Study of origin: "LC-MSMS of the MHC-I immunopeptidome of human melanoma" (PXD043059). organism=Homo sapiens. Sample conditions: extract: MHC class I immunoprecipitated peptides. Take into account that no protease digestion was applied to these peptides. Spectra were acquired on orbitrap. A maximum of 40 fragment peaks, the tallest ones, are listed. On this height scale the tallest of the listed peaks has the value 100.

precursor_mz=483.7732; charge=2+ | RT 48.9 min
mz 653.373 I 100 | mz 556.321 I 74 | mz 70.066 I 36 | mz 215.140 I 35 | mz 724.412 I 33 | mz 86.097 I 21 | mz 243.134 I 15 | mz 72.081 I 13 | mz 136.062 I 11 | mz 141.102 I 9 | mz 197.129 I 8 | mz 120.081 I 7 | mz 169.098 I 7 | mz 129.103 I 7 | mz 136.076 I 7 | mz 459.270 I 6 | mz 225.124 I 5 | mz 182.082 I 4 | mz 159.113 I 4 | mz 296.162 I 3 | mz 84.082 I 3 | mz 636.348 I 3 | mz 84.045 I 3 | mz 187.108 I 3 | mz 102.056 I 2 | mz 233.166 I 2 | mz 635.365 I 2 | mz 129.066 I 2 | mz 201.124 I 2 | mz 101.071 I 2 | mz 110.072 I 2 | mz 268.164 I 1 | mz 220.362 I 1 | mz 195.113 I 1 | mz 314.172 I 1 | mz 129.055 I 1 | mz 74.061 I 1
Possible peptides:
  EIAPPGVRGA	probable
Modified residues: none
Calculated monoisotopic mass: 965.5294 Da
Bonds covered: 4 of 9
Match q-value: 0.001
Source protein: Solute carrier family 2, facilitated glucose transporter member 6 (SLC2A6, Q9UGQ3)
Neutral mass: 965.532 Da
Residues the ladder does not order: E1-I2, G6-A10
Peak annotations:
459.270	y5
556.321	y6
653.373	y7
724.412	y8
243.134	b2
314.172	b3
129.066	y2-H2O
636.348	y7-NH3
225.124	b2-H2O
296.162	b3-H2O
102.056	a1
215.140	a2
141.102	internal-AP-CO
169.098	internal-AP
195.113	internal-PP
70.066	Imm-P
72.081	Imm-V
84.045	Imm-E-H2O
86.097	Imm-L/I